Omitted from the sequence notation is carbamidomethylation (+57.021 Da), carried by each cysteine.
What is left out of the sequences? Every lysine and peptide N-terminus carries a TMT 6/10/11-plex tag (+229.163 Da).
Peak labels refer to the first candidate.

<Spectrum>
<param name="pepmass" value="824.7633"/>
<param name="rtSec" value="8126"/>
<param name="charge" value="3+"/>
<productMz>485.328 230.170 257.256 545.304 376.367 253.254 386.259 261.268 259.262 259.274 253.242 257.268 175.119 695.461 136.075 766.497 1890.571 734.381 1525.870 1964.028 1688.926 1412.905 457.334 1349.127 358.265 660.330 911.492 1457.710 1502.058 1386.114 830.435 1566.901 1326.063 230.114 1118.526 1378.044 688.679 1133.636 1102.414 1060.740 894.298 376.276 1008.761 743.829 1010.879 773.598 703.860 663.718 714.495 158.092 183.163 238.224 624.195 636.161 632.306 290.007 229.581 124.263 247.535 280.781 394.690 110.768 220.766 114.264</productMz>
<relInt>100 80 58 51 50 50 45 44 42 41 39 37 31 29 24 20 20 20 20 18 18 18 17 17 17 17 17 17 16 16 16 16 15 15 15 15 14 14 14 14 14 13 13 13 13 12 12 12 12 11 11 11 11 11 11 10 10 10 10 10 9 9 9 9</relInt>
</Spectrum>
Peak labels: y(1) 175.119, y(5) 545.304, y(6) 660.330, y(8) 830.435, b(2) 386.259, b(3) 485.328, b(5) 695.461, b(6) 766.497, y(1)-NH3 158.092, a(2) 358.265, a(3) 457.334, int(AGT) 230.114, whole tag 230.170
First choice: GVVPLAGTDGESTTQGLDGLAER, 0.90
Elemental formula: C101[13C]4H175N28[15N]O39; Precursor error: -1.0 ppm; Bonds covered: 8 of 22; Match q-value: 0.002; Source protein: fructose-bisphosphate aldolase (G5D8W3); Position in protein: 53-75; Species: Mytilus galloprovincialis

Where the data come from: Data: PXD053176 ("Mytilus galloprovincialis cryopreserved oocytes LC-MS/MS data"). Sample origin: Mytilus galloprovincialis. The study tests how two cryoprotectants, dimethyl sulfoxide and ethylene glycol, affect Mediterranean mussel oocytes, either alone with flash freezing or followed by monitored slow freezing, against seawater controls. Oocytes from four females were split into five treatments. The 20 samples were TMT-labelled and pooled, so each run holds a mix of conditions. Experimental condition: material: oocytes; multiplexed conditions: seawater control, DMSO 1.5 M, ethylene glycol 1.5 M, each cryoprotectant with flash freezing or monitored slow freezing; fraction: 3. Proteins were digested with trypsin. MS used: LTQ Orbitrap Elite.